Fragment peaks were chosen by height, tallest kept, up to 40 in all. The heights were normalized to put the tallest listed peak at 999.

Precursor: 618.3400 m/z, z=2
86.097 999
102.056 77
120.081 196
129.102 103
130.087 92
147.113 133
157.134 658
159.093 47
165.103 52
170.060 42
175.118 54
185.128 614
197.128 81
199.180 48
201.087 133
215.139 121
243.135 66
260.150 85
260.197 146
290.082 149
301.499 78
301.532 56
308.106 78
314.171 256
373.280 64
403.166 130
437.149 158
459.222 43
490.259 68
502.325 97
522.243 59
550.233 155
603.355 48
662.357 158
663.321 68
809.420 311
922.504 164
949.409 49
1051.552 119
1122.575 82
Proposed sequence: LAELFC[Carbamidomethyl]EILK (prob. 99%)
PTMs: carbamidomethylation on C6 | Monoisotopic mass: 1234.6631 Da | Precursor mass error: +1.9 ppm | Cleavages seen: 9 of 9 | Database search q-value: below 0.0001 | Protein: Amino acid adenylation domain-containing protein (OGH68_30815, A0ABY6IFC3) | Position in protein: 4232-4241
Marked peaks: y1 +K = 147.11, y2 +L = 260.20, y3 +I = 373.28, y4 +E = 502.33, y5 +C[Carbamidomethyl] = 662.36, y6 +F = 809.42, y7 +L = 922.50, y8 +E = 1051.55, y9 +A = 1122.58, b2 +LA = 185.13, b3 +E = 314.17, y1-18 = 129.10, y1-17 = 130.09, a2 = 157.13, AE internal = 201.09, EL-28 internal = 215.14, EL internal = 243.14, C[Carbamidomethyl]E internal = 290.08, FC[Carbamidomethyl] internal = 308.11, C[Carbamidomethyl]EI internal = 403.17, FC[Carbamidomethyl]E internal = 437.15, ELFC[Carbamidomethyl] internal = 550.23, imm. L/I = 86.10, imm. E = 102.06, imm. F = 120.08

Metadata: Sample from Streptomyces peucetius subsp. caesius. Protein digestion was performed with trypsin. Fragmentation was carried out by HCD, with Q Exactive HF as the instrument.